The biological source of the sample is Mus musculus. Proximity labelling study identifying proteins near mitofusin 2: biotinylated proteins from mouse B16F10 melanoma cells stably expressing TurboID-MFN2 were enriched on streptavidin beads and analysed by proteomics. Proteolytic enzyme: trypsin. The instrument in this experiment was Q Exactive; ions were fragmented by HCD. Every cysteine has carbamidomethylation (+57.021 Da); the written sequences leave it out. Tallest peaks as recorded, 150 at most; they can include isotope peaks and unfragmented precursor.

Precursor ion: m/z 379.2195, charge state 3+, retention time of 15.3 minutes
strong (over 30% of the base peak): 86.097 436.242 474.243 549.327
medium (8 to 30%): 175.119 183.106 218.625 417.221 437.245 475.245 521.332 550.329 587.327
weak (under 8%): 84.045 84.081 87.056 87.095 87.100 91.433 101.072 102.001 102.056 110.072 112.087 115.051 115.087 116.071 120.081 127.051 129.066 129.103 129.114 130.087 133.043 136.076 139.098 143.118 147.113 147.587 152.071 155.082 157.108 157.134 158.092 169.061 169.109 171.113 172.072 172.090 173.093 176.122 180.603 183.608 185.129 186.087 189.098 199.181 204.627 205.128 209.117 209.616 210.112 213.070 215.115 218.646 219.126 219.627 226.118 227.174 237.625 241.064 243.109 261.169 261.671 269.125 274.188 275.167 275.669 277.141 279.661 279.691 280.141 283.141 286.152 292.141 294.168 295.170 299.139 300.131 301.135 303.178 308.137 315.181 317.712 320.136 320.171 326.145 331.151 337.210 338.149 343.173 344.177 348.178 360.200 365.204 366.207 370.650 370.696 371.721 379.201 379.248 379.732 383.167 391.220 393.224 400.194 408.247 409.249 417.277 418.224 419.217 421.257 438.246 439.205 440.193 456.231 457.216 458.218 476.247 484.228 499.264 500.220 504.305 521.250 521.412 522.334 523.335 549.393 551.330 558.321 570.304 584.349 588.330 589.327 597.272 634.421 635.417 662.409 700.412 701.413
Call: RHAALLGGGQR, probability 99%
Modifications: none
Error: -0.3 ppm
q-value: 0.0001
Protein match: Propionyl-CoA carboxylase beta chain, mitochondrial (Pccb, Q99MN9)
Observed mass: 1134.637 Da
Peak assignments: immonium L/I (86.097); y5+ (474.243); b4+ (436.242); b5+ (549.327); b4++ (218.625); a5+ (521.332); y6+ (587.327); y5+ 13C (475.245); b5+ 13C (550.329); y4+ (417.221); y1+ (175.119); b3++ (183.106); b4+ 13C (437.245); a4+ (408.247); b2+ (294.168); b3+ (365.204); immonium H (110.072); a5+ 13C (522.334); b5++ (275.167); y6+ 13C (588.330); immonium L/I 13C (87.100); b4++ 13C (219.126); y5-NH3+ (457.216); y3+ (360.200); internal GQ (186.087); immonium R-NH3 (112.087); y7+ (700.412); internal GG (115.051); internal GGGQ (300.131); y1-NH3+ (158.092); y4++ (209.117); internal LL-CO (199.181); internal GG-CO (87.056); y1-H2O+ (157.108); y2+ (303.178); y2-NH3+ (286.152); b3++ 13C (183.608); y4+ 13C (418.224); internal LG (171.113); immonium Q-NH3 (84.045); y4-NH3+ (400.194); a4+ 13C (409.249); b5+ 13C2 (551.330); b4-NH3+ (419.217); y3-NH3+ (343.173); y5+ 13C2 (476.247); b2++ (147.587); immonium Q (101.072); b5++ 13C (275.669); a3+ (337.210); b3+ 13C (366.207); b4+ 13C2 (438.246); b2-NH3+ (277.141); internal HAA (280.141); internal LG-CO (143.118); y5++ (237.625); y6-NH3+ (570.304); y7+ 13C (701.413); internal GGG (172.072); b6+ (662.409); b3-NH3+ (348.178); b2+ 13C (295.170); y3++ (180.603); y1+ 13C (176.122); b4++ 13C2 (219.627); a5+ 13C2 (523.335); internal GGGQ 13C (301.135); a1+ (129.114); y3-NH3++ (172.090); internal GGQ (243.109); internal AL-CO (157.134); internal HAAL (393.224); internal AL (185.129); y5-NH3+ 13C (458.218); y3-NH3+ 13C (344.177); internal LL (227.174); b4-NH3++ (210.112)